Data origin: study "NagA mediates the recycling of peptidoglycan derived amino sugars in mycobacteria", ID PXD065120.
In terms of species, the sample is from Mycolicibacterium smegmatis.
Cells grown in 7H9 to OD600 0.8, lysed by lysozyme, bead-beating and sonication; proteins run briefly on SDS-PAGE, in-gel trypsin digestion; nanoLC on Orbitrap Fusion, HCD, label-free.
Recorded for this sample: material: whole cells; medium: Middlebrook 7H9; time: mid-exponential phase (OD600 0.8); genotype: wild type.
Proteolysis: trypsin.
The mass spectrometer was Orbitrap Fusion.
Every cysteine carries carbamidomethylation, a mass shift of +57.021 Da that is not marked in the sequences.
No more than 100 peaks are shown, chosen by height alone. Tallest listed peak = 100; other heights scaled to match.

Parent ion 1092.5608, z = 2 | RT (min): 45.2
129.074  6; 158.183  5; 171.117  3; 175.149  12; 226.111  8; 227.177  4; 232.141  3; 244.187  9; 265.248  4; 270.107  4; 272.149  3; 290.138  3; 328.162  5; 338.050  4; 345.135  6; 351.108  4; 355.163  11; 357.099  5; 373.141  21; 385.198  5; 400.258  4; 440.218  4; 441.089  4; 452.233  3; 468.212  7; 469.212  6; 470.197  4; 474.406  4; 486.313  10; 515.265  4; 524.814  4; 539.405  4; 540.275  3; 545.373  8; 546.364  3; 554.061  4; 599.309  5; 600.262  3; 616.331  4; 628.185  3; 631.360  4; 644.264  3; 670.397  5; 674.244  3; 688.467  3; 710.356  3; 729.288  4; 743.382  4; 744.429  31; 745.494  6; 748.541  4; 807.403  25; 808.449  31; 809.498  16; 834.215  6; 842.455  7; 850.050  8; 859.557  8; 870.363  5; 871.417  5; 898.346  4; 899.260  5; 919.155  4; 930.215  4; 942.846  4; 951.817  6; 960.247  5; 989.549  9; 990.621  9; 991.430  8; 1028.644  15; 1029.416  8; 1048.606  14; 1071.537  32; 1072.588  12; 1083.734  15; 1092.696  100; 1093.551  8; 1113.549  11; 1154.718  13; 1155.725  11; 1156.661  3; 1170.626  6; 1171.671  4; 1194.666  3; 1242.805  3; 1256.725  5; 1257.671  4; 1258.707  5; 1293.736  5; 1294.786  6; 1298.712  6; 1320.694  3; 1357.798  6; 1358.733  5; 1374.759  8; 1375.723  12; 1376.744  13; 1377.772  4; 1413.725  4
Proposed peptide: ENEILATDKVPDDIREQAK - probable, 90%
Molecular formula: C92H154N26O35
Error: +0.0 ppm
Explained intensity: 17%
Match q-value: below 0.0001
Fragment assignments: 1071.537 y9; 744.429 y6; 373.141 b3; 1113.549 b10; 468.212 b4-H2O; 842.455 y7-NH3; 1298.712 y11; 345.135 a3; 1170.626 y10; 599.309 b5; 1413.725 y12; 631.360 y5